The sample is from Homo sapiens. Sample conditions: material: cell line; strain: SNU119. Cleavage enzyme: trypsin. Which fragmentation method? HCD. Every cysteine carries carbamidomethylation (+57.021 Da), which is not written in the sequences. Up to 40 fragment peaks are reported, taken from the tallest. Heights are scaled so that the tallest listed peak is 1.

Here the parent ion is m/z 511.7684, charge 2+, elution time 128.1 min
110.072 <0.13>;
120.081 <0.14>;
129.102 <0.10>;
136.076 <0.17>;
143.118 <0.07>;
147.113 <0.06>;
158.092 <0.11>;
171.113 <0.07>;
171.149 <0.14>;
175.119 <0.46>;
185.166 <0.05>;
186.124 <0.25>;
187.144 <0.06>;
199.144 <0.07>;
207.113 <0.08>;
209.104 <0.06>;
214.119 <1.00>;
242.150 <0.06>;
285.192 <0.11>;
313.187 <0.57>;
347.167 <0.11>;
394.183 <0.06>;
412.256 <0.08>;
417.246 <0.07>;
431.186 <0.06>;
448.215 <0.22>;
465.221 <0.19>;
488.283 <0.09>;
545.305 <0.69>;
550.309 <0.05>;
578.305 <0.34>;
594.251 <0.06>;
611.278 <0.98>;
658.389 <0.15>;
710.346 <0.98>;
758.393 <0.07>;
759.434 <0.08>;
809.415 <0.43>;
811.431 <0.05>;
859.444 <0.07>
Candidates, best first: {"(+43.01)-GIVVYTGDR": "99%"}
Modifications: carbamylation on the N-terminus
Organism: Homo sapiens
Order not fixed by the main ion series: G1-I2, G7-D8
Peak labels:
136.076: immonium Y
158.092: y1-NH3
171.149: internal-VV-CO
175.119: y1
186.124: a2
199.144: internal-VV
214.119: b2
285.192: a3
313.187: b3
347.167: y3
412.256: b4
431.186: y4-NH3
448.215: y4
594.251: y5-NH3
611.278: y5
710.346: y6
809.415: y7